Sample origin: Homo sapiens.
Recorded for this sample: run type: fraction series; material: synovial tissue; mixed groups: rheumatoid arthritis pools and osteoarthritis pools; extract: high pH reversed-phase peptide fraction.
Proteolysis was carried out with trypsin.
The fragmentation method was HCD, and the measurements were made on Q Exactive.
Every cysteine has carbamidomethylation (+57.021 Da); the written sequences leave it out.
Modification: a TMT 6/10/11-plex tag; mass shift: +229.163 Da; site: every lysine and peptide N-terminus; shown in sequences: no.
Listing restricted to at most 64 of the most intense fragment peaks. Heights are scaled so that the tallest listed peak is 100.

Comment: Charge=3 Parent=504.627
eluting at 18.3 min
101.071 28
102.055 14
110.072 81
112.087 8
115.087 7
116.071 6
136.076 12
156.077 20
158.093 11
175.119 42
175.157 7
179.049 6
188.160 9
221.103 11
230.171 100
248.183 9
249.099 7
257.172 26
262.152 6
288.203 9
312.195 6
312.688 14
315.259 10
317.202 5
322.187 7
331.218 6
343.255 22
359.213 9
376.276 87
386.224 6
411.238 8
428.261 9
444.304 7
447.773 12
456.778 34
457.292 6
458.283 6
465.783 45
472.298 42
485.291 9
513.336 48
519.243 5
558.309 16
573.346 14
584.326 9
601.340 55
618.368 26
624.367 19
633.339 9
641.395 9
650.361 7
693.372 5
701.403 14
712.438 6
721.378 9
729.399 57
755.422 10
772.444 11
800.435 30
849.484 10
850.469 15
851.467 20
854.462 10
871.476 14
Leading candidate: LEEQAAQHK (almost certain, 99%)
Modifications: only the fixed ones
Chemical formula: C60[13C]8H112N16[15N]2O20
Calculated mass: 1510.8509 Da
Intensity explained: 59%
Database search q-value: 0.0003
Protein: Plectin (PLEC, Q15149)
Position in protein: 2017-2025
Protein's organism: Homo sapiens
Peak identities:
imm(Q): 101.071
imm(E): 102.055
imm(H): 110.072
intact tag: 230.171
y2++: 257.172
y3-NH3++: 312.688
a1+: 315.259
b1+: 343.255
y1+: 376.276
a2+: 444.304
b2+: 472.298
y2+: 513.336
a3+: 573.346
b3+: 601.340
y3-NH3+: 624.367
y3+: 641.395
a4+: 701.403
y4+: 712.438
b4+: 729.399
a5+: 772.444
b5+: 800.435
b6+: 871.476